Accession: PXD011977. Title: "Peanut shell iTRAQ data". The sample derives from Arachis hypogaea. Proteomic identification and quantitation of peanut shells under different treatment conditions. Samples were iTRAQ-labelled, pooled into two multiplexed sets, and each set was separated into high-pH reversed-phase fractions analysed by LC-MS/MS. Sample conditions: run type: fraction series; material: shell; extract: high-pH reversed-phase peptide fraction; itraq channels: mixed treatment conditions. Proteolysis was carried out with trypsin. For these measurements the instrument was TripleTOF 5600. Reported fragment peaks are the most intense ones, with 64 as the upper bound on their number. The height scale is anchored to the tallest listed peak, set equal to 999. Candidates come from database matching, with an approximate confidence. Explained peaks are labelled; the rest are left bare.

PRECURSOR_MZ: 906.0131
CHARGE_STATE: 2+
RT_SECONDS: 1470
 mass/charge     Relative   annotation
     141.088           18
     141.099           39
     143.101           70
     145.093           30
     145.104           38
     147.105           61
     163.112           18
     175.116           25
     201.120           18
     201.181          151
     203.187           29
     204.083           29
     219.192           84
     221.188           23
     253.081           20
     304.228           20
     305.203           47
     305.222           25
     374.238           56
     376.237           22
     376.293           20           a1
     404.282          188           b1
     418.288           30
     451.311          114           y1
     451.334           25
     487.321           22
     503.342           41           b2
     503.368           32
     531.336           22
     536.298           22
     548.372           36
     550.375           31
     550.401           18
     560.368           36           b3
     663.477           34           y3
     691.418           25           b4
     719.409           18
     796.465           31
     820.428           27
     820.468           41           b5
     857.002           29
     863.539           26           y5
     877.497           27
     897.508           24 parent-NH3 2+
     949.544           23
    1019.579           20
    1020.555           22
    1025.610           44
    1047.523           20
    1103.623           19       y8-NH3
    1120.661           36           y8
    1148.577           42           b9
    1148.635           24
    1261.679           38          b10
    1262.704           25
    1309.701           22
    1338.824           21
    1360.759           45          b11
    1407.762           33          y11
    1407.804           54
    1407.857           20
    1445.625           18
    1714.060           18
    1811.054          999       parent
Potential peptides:
  (+304.21)-VVGMEGAAEIVK(+304.21), confident
Modifications: an iTRAQ 8-plex tag on the N-terminus and an iTRAQ 8-plex tag on K12 | Calculated mass: 1810.0484 Da | Cleavages seen: 9 of 11 | Organism: Arachis hypogaea